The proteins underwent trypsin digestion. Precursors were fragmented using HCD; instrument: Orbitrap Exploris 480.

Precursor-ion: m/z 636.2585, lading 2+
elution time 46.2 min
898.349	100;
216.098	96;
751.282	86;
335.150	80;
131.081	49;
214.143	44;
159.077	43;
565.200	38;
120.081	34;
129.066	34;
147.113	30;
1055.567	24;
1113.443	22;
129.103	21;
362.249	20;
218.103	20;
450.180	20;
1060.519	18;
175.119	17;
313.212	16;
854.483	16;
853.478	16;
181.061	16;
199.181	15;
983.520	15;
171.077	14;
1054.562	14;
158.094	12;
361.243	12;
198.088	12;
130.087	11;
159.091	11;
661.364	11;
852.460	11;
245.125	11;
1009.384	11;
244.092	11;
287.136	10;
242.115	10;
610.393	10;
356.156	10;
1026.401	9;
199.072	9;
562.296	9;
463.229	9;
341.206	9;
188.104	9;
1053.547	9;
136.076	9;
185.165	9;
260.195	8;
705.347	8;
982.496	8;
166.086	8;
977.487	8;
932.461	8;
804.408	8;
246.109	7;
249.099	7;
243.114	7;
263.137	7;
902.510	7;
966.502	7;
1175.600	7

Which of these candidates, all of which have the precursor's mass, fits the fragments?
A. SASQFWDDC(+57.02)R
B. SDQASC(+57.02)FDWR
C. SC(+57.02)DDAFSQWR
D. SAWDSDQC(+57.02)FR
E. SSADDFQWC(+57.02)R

Which one? A, SASQFWDDC(+57.02)R. For the b and y ions, the match counts are 10 for A, 1 for B, 1 for C, 3 for D and 5 for E.

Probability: 0.99
Fragment assignments:
y6 898.349
int. SQ 216.098
y5 751.282
y2 335.150
a2 131.081
b2 159.077
y4 565.200
Imm-F 120.081
y8 1113.443
y3 450.180
y1 175.119
y1-NH3 158.094
int. SQ-H2O 198.088
Imm-W 159.091
y7-NH3 1009.384
int. ASQ 287.136
b4-H2O 356.156
y7 1026.401
int. SQ-CO 188.104
b3 246.109